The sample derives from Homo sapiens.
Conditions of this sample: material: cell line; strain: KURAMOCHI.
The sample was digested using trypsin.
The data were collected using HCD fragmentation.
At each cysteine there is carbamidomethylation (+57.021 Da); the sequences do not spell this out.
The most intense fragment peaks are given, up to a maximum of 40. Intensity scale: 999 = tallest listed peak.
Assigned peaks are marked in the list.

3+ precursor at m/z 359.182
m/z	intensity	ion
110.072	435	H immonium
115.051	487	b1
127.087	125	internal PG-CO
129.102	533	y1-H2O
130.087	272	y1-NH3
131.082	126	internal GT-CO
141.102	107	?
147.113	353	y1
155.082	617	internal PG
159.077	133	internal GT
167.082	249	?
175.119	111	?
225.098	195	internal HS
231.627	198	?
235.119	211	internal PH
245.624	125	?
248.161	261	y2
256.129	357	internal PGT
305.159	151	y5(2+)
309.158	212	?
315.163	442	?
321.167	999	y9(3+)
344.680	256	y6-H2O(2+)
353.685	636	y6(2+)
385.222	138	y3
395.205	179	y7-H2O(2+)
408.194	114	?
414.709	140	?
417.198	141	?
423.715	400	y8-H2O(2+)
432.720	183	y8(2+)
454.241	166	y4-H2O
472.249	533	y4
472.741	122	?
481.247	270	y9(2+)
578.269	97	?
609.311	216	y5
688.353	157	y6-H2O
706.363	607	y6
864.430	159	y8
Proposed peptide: (carb)-APGTPHSHTK 99%
PTMs: carbamylation on the N-terminus | Molecular formula: C45H70N16O15 | Explained intensity: 82% | Cleavages seen: 8 of 9 | Taxon: Homo sapiens | Order not fixed by the main ion series: G3-T4